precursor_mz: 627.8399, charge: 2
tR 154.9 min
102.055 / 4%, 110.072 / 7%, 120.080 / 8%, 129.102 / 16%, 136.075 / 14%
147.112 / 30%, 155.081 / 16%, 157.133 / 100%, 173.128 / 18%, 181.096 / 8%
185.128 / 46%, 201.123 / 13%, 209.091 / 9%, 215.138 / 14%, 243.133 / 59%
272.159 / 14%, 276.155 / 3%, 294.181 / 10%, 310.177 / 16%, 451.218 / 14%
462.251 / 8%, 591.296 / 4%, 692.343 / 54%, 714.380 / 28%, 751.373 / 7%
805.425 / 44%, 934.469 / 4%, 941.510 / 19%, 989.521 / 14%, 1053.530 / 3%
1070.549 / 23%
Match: ALENLYQIYK
Conf.: 0.99
Mods: none; Intensity explained: 59%; Cleavages seen: 5 of 9; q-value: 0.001; Taxon: Pseudomonas putida; Precursor neutral mass: 1253.665 Da; Order taken from the database: A1-L2, N4-L5, Y6-I8
Annotated peaks:
102.055 / 4% immonium E, 110.072 / 7% ?, 120.080 / 8% ?, 129.102 / 16% y1-18, 136.075 / 14% immonium Y
147.112 / 30% y1, 155.081 / 16% ?, 157.133 / 100% a2, 173.128 / 18% ?, 181.096 / 8% ?
185.128 / 46% b2, 201.123 / 13% ?, 209.091 / 9% ?, 215.138 / 14% int. LE-28, 243.133 / 59% int. LE
272.159 / 14% ?, 276.155 / 3% ?, 294.181 / 10% ?, 310.177 / 16% y2, 451.218 / 14% ?
462.251 / 8% ?, 591.296 / 4% ?, 692.343 / 54% ?, 714.380 / 28% y5, 751.373 / 7% ?
805.425 / 44% ?, 934.469 / 4% ?, 941.510 / 19% y7, 989.521 / 14% ?, 1053.530 / 3% y8-17
1070.549 / 23% y8

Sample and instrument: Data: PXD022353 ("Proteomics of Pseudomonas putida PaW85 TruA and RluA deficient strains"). This one is from Pseudomonas putida KT2440. Conditions of this sample: strain: PaW85 (KT2440 isogenic); material: whole cells; genotype: rluA deletion; medium: M9 glucose + casamino acids; time: mid-log phase. Proteolysis: trypsin. For these measurements the instrument was LTQ Orbitrap XL.